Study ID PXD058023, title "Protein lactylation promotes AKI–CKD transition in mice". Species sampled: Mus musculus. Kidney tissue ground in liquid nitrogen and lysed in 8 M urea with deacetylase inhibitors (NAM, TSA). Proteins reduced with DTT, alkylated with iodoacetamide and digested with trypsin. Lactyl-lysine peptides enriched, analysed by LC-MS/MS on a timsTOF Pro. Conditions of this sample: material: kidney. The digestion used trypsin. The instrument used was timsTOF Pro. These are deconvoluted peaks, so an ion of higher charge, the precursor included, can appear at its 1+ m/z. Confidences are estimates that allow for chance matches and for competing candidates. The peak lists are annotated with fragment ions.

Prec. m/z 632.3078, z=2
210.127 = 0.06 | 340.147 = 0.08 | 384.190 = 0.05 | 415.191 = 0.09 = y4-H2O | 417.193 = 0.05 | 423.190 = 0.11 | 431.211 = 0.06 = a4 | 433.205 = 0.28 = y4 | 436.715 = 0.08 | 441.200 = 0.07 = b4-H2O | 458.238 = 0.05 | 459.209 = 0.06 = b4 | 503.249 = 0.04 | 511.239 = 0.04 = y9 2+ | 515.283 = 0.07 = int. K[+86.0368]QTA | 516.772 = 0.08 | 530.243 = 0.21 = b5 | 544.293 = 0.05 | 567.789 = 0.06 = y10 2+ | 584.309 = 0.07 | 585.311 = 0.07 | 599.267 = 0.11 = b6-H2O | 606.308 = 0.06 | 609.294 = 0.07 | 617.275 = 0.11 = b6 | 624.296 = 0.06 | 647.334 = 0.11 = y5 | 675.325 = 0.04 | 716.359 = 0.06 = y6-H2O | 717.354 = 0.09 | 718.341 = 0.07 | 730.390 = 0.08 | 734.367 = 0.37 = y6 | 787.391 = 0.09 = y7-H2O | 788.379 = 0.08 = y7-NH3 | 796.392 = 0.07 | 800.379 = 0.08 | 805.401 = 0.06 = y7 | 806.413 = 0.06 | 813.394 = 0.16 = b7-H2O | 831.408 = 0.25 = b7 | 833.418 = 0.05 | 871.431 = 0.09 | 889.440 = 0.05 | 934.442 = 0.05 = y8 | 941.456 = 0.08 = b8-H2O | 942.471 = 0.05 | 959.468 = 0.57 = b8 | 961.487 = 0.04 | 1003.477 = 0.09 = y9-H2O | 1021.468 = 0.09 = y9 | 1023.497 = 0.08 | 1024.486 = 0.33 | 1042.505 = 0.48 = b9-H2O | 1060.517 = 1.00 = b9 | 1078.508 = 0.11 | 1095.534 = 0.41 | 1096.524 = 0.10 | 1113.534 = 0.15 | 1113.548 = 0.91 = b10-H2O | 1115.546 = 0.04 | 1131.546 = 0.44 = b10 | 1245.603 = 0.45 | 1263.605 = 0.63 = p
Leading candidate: ELSEASK[+86.0368]QTAN
Certainty: 0.90
Molecular formula: C51H86N14O23 | Error: +1.6 ppm | Explained intensity: 66% | Cleavages seen: 10 of 10 | Protein's organism: Mus musculus | Measured neutral mass: 1262.601 Da